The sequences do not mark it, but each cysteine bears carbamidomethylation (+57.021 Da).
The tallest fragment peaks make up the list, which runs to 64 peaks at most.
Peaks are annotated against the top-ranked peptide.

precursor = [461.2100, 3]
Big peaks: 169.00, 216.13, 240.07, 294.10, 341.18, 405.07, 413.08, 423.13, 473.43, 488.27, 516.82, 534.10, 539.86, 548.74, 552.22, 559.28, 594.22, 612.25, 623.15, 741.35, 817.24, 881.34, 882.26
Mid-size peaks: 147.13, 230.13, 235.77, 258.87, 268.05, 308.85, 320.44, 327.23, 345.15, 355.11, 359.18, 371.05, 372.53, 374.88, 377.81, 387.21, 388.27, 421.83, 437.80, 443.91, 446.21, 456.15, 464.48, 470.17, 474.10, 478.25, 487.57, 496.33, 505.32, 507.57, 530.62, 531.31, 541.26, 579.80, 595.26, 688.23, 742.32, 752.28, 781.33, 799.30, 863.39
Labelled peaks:
m/z 147.13: y1
m/z 169.00: b2-H2O
m/z 268.05: b3-H2O
m/z 294.10: y2
m/z 345.15: a4
m/z 355.11: b4-H2O
m/z 423.13: y3
m/z 505.32: y8^2+
m/z 548.74: y9^2+
m/z 552.22: y4
m/z 623.15: y5
m/z 752.28: y6
m/z 881.34: y7
First choice: EGVSKEEAEEM(+15.99)K (prob. 99%)
PTMs: oxidation on M11
Precursor mass error: +0.2 ppm
Bonds covered: 9 of 11
Observed mass: 1380.608 Da
Order not shown by the fragments: E1-V3

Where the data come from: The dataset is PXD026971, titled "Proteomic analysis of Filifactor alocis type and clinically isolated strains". Biological source: Filifactor alocis. Conditions of this sample: material: cells; medium: fastidious anaerobe agar; time: 3 days; extract: tryptic digest (PreOmics iST). Cleaved with trypsin. Fragmentation: HCD; instrument: Orbitrap Fusion. MS2 resolution: low (0.5 m/z tolerance).